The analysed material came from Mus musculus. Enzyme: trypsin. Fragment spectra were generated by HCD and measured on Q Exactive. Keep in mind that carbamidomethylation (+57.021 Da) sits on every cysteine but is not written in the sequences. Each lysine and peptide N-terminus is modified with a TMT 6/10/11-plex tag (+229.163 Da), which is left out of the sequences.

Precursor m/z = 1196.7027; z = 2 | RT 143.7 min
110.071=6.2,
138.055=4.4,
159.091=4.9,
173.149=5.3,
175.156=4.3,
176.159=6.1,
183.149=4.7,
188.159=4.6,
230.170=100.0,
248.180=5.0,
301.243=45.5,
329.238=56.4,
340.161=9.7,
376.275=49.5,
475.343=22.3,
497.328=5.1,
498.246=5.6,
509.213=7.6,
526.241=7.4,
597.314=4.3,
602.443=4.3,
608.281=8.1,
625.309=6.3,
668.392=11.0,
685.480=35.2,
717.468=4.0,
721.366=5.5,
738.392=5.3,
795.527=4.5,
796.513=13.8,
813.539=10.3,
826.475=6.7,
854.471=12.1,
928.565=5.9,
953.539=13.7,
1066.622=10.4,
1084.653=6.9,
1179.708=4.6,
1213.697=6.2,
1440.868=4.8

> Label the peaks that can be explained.
159.091,W immonium
230.170,cleaved tag
301.243,a1
329.238,b1
340.161,internal PAGN
376.275,y1
475.343,y2
497.328,b3
526.241,internal PAGNW
625.309,internal PAGNWV
668.392,b5
685.480,y4
796.513,y5-NH3
813.539,y5
826.475,a6
854.471,b6
928.565,y6
953.539,b7
1066.622,b8
1084.653,y8
1179.708,b9
1213.697,y9

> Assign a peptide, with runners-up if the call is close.
VPAGNWVLIEGVDQPIVK
Assignment confidence: near certain